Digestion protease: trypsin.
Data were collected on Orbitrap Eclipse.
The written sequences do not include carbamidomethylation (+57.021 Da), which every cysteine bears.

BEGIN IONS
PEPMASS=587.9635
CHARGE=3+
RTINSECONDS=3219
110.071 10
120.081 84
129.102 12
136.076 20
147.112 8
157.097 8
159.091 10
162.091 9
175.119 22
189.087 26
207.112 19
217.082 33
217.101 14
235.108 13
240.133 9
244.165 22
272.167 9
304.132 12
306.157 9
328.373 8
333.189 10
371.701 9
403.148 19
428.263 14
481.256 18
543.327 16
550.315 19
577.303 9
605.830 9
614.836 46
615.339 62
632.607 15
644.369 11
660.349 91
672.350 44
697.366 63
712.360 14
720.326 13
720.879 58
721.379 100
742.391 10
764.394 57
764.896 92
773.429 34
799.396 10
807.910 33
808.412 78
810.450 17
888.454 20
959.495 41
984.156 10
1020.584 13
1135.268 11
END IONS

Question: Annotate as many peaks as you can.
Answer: [(175.119, "y1"), (333.189, "y3"), (543.327, "y5"), (272.167, "y5(2+)"), (644.369, "y6"), (550.315, "y10(2+)"), (614.836, "y11(2+)"), (672.350, "y12(2+)"), (720.879, "y13(2+)"), (764.394, "y14(2+)"), (807.910, "y15(2+)"), (235.108, "b2"), (428.263, "y4-H2O"), (605.830, "y11-H2O(2+)"), (712.360, "y13-NH3(2+)"), (799.396, "y15-NH3(2+)"), (217.101, "b2-H2O"), (304.132, "b3-H2O"), (207.112, "a2"), (120.081, "Imm-F"), (615.339, "y11(2+) isotope"), (721.379, "y13(2+) isotope"), (764.896, "y14(2+) isotope")]

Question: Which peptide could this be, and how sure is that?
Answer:
- FSSPDEGRLETPLASR (almost certain, 99%)
Likely interfering peptide: SEADLPTWTR, 2+, precursor 588.29. Ions: b2 217.082, b4 403.148, y5 660.349, y6 773.429, y7 888.454, y8 959.495